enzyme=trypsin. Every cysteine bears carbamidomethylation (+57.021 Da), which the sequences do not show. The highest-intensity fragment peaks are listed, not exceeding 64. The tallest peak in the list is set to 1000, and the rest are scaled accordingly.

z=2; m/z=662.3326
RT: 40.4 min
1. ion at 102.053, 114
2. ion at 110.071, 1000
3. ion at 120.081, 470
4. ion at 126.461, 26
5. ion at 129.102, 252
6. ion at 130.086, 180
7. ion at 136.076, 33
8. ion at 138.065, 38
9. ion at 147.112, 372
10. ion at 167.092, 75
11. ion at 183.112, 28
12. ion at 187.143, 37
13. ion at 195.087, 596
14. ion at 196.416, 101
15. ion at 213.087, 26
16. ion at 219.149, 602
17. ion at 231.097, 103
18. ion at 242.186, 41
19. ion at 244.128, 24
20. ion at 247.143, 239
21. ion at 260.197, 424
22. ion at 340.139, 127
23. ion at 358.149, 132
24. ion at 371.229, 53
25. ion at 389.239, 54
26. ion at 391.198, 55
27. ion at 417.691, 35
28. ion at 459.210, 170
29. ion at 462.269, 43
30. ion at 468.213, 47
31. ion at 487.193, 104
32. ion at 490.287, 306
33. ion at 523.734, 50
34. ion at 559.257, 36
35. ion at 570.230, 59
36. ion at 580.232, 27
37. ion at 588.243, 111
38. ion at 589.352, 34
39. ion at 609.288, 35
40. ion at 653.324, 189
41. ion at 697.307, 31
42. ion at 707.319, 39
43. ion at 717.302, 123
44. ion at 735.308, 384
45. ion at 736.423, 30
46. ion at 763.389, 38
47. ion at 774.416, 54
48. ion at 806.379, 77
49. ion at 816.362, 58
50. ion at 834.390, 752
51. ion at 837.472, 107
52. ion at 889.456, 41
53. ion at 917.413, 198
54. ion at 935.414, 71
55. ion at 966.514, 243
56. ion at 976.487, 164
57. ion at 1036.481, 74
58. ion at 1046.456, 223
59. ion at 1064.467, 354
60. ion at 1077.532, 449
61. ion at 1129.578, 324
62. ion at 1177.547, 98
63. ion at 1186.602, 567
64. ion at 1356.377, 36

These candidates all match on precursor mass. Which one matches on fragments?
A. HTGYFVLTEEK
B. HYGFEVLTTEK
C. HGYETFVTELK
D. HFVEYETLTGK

Pick C, HGYETFVTELK.

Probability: 99%
What each peak is:
110.071	imm H
219.149	int FV-CO
195.087	b2
1186.602	y10
120.081	imm F
260.197	y2
735.308	b6
147.112	y1
1064.467	b9
1129.578	y9
490.287	y4
129.102	y1-H2O
966.514	y8
247.143	int FV
1046.456	b9-H2O
917.413	b8-H2O
653.324	precursor-H2O++
130.086	y1-NH3
459.210	b8-H2O++
358.149	b3
340.139	b3-H2O
717.302	b6-H2O
588.243	b5
837.472	y7
487.193	b4
231.097	int ET
1177.547	b10
167.092	a2
935.414	b8
570.230	b5-H2O
816.362	b7-H2O
389.239	y3
371.229	y3-H2O
523.734	b9-H2O++
468.213	b8++
242.186	y2-H2O
417.691	b7++
589.352	y5
136.076	imm Y
736.423	y6
213.087	int ET-H2O